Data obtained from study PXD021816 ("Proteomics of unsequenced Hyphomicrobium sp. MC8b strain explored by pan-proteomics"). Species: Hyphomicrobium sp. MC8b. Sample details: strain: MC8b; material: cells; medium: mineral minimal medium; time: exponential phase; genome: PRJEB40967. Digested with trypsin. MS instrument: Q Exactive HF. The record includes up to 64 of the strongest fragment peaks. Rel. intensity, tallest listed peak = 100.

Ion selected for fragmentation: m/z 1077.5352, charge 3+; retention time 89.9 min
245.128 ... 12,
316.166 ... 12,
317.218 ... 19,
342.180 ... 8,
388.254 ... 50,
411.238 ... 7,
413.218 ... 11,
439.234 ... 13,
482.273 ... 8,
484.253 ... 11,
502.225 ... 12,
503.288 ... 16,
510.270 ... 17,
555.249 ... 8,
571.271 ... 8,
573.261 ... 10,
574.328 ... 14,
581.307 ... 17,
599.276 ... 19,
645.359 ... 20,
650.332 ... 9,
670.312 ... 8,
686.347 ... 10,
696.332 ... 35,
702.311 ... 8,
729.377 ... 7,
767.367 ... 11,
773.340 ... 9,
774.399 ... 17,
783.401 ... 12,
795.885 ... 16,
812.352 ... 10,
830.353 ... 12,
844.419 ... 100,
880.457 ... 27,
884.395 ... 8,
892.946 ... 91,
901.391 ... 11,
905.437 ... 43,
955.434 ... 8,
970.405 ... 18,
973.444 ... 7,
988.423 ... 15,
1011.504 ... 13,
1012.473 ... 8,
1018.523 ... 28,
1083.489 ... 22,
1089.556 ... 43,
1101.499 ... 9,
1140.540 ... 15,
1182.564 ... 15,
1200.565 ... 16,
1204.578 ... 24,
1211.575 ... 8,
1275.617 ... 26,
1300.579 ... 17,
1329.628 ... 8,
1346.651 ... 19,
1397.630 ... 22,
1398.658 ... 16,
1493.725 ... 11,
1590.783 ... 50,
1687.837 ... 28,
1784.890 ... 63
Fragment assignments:
317.22 y3
388.25 y4
503.29 y5
574.33 y6
645.36 y7
774.40 y8
905.44 y9
1018.52 y10
1089.56 y11
1204.58 y12
1275.62 y13
1346.65 y14
1493.73 y15
1590.78 y16
795.89 y16²⁺
1687.84 y17
844.42 y17²⁺
1784.89 y18
892.95 y18²⁺
573.26 b6
830.35 b9
901.39 b10
988.42 b11
1101.50 b12
1200.57 b13
555.25 b6-H2O
812.35 b9-H2O
970.41 b11-H2O
1083.49 b12-H2O
1182.56 b13-H2O
1329.63 b14-H2O
245.13 PF internal
316.17 PFA internal
342.18 PPF internal
413.22 PPFA internal
439.23 PPPF internal
484.25 PPFAA internal
502.23 PFAAD internal
510.27 PPPFA internal
581.31 PPPFAA internal
Assignment: GAVDETGAEASIVFVPPPFAADAIMEAADAGIK
ID confidence: 0.99
PTMs: none
Formula: C144H224N34O48S
Monoisotopic mass: 3229.5853 Da
Error: -0.5 ppm
Share of listed intensity explained: 76%
Bond coverage: 22 of 32
Protein match: Succinate--CoA ligase [ADP-forming] subunit alpha (sucD, N0BG90)
Precursor neutral mass: 3229.584 Da
Stretches of unproven order: G1-T6, G7-E9, F14-V15, G31-K33